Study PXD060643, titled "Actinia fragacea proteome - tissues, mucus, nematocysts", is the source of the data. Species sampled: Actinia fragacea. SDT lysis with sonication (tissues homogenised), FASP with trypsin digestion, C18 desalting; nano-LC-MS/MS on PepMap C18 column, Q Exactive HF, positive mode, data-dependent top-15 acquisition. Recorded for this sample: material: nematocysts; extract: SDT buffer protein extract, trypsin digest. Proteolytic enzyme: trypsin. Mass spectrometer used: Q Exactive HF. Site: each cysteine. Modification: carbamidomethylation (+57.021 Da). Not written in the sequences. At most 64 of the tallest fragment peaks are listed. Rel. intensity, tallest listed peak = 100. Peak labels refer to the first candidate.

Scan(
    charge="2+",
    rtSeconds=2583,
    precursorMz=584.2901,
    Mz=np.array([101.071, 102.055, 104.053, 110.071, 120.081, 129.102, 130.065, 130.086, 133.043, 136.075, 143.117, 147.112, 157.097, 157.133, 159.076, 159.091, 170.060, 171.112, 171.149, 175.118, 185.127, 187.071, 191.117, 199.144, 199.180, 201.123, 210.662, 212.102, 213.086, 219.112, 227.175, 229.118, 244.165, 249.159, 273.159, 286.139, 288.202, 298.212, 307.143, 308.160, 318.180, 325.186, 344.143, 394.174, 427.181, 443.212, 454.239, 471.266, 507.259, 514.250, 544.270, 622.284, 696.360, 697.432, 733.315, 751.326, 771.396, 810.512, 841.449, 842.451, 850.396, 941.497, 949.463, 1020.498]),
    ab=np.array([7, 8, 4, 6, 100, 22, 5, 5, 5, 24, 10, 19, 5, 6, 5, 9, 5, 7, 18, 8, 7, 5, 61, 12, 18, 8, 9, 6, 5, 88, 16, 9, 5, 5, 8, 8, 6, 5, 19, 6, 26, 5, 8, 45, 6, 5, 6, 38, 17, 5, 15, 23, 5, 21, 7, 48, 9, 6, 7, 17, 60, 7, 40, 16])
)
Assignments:
y1 +K	147.11
y2 +C	307.14
y3 +S	394.17
y4 +I	507.26
y5 +D	622.28
y6 +E	751.33
y7 +V	850.40
y8 +V	949.46
y9 +A	1020.50
b2 +FA	219.11
b3 +V	318.18
y1-H2O	129.10
y1-NH3	130.09
y6-H2O	733.32
a2	191.12
int AV-CO	143.12
int AV	171.11
int VV-CO	171.15
int VV	199.14
int IS	201.12
int VE	229.12
int VED	344.14
int VVED	443.21
imm(E)	102.06
imm(F)	120.08
imm(C(cam))	133.04
Possible sequences:
1) FAVVEDISCK (high)
PTMs: only the fixed ones; Elemental formula: C51H82N12O17S; Mass error: +1.3 ppm; Bonds covered: 9 of 9; Source protein: Nuclear protein localization protein 4 homolog (LOC116308910, A0A6P8JG78); Protein positions: 189-198; Observed mass: 1166.566 Da; Order not shown by the fragments: none